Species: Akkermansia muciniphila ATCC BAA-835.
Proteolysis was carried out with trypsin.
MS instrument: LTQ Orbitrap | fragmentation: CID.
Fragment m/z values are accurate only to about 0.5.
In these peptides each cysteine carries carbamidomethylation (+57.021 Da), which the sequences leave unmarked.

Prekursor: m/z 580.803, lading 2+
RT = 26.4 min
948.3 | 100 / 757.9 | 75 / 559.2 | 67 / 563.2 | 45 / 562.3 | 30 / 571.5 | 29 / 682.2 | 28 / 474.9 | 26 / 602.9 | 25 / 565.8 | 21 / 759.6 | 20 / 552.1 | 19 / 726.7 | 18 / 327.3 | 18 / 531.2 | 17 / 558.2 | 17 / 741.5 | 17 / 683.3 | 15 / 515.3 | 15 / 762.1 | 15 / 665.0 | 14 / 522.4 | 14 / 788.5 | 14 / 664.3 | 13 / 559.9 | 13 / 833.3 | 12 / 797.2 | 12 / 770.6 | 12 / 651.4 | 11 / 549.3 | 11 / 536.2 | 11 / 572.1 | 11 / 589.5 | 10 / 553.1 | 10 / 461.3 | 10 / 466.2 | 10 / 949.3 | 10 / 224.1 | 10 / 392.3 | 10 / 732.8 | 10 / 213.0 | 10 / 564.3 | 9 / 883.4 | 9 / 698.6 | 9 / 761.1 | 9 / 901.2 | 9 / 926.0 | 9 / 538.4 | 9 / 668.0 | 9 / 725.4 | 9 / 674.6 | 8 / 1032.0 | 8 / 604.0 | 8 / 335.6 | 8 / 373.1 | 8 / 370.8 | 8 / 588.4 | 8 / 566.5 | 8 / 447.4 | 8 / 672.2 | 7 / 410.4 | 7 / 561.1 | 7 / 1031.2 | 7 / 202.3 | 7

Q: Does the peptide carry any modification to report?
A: No, there is none to report.

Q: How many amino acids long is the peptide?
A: Peptide length = 10 residues.

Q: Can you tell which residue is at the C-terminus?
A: K (lysine).

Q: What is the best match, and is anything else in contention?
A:
#1 VLDCDIANLK: high, 95%

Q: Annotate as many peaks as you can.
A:
213.0  b(2)
531.2  y(9)^2+
558.2  y(5)
833.3  y(7)
901.2  b(8)
948.3  y(8)
949.3  y(8) 13C

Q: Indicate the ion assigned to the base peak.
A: You are looking at y(8) at m/z 948.3, which corresponds to the last 8 residues (DCDIANLK), charge 1+.